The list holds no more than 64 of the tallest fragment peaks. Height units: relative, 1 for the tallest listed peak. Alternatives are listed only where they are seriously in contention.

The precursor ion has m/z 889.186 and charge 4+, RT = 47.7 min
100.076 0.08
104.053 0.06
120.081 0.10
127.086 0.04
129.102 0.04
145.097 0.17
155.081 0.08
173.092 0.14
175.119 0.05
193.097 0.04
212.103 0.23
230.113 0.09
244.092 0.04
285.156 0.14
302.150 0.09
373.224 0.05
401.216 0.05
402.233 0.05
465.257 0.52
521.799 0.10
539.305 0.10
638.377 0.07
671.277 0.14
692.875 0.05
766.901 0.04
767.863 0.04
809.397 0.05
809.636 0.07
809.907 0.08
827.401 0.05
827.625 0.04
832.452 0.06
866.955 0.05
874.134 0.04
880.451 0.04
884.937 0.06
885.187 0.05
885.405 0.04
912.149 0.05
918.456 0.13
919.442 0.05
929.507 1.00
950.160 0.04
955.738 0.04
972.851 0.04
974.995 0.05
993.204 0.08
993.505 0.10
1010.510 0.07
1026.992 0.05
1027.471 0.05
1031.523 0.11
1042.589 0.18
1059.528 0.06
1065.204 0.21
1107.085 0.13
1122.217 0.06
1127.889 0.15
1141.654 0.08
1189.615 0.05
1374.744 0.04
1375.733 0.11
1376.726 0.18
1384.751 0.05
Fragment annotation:
  175.12 y1 +R
  539.31 y4 +HLN
  638.38 y5 +V
  832.45 y7 +GH
  929.51 y8 +P
  465.26 y8^2+
  1042.59 y9 +I
  521.80 y9^2+
  1141.65 y10 +V
  1384.75 y12 +NE
  692.88 y12^2+
  866.96 y15^2+ +NSF
  918.46 y16^2+ +C
  975.00 y17^2+ +I
  1010.51 y18^2+ +A
  950.16 y25^3+
  1031.52 y27^3+ +DE
  1065.20 y28^3+ +T
  1127.89 y30^3+ +GM
  173.09 b2 +AT
  230.11 b3 +G
  767.86 b14^2+
  155.08 b2-18
  212.10 b3-18
  145.10 a2
  884.94 precursor-17^4+
  244.09 internal NE
  104.05 imm. M
  120.08 imm. F
  885.19 precursor-17^4+ isotope
ID: ATGMTDEDLSRPFIAICNSFNEVIPGHVHLNR (prob. 0.99)
Modifications: none | Bond coverage: 17 of 31 | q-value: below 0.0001 | Taxon: Akkermansia muciniphila

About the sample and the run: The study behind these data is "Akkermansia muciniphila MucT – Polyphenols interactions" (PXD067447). The sample analysed here came from Akkermansia muciniphila ATCC BAA-835. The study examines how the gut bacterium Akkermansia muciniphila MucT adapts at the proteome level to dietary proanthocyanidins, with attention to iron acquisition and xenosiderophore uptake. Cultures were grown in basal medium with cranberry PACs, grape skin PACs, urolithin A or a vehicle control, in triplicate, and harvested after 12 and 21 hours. Recorded for this sample: strain: MucT (ATCC BAA-835); material: cells; medium: basal medium; treatment: vehicle control; time: 12 h. Proteolysis: trypsin. Fragmentation: HCD; instrument: Orbitrap Exploris 480.